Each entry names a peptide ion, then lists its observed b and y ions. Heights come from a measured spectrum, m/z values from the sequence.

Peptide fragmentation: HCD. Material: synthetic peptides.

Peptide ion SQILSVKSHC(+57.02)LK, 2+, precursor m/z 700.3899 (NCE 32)
147.113 <16> y1;
216.098 <29> b2;
260.197 <12> y2;
329.182 <30> b3;
536.303 <82> y9 2+;
592.845 <15> y10 2+;
627.337 <7> b11 2+;
1071.598 <100> y9;
1140.583 <5> b10;
1184.682 <8> y10;
1253.667 <5> b11

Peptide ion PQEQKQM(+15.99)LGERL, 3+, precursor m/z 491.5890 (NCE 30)
132.102 <16> y1;
226.119 <81> b2;
288.203 <12> y2;
355.161 <21> b3;
370.190 <14> b6 2+;
417.246 <7> y3;
431.726 <5> y7 2+;
443.708 <18> b7 2+;
474.267 <100> y4;
483.220 <21> b4;
495.774 <28> y8 2+;
500.250 <7> b8 2+;
559.803 <25> y9 2+;
587.351 <54> y5;
611.315 <21> b5;
624.324 <100> y10 2+;
688.354 <89> y11 2+;
734.387 <39> y6;
862.445 <19> y7;
990.540 <9> y8

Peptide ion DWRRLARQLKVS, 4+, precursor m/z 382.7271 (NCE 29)
106.050 <36> y1;
205.118 <3> y2;
307.662 <3> b4 2+;
318.851 <4> b7 3+;
333.213 <1> y3;
357.565 <1> y9 3+;
361.537 <5> b8 3+;
399.232 <7> b9 3+;
399.722 <1> b6 2+;
401.251 <1> y7 2+;
409.598 <2> y10 3+;
441.930 <100> b10 3+;
474.953 <25> b11 3+;
477.773 <2> b7 2+;
598.344 <3> b9 2+;
662.391 <12> b10 2+